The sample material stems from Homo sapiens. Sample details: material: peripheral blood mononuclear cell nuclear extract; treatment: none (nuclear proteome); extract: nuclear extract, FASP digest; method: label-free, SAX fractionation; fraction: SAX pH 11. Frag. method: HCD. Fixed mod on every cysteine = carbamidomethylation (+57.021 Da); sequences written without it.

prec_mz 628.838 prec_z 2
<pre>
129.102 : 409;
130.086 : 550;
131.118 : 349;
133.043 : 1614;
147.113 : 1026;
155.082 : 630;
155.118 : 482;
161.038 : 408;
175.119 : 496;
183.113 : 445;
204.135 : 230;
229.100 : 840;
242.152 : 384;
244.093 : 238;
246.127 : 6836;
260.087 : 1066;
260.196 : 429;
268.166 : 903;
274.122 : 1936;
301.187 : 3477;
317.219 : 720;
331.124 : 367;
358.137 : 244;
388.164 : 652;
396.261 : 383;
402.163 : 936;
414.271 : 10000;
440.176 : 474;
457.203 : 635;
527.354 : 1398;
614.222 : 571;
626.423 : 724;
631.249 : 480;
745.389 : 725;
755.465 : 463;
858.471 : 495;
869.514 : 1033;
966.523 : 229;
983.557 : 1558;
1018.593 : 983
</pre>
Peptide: CLNNEVIPGLK
Assignment confidence: almost certain
Mods: only the fixed ones
Backbone bonds with an ion: 9 of 10
Protein: Integrin beta-3 (ITGB3, P05106)
Location: 400-410
Taxon: Homo sapiens
Precursor neutral mass: 1255.661 Da
Residues the ladder does not order: C1-L2
Matched peaks: 147.113 y1 | 260.196 y2 | 317.219 y3 | 414.271 y4 | 527.354 y5 | 626.423 y6 | 755.465 y7 | 869.514 y8 | 983.557 y9 | 274.122 b2 | 388.164 b3 | 631.249 b5 | 129.102 y1-H2O | 130.086 y1-NH3 | 396.261 y4-H2O | 966.523 y9-NH3 | 614.222 b5-NH3 | 133.043 a1 | 246.127 a2 | 155.082 internal PG | 244.093 internal NE | 268.166 internal IPG | 358.137 internal NNE | 457.203 internal NNEV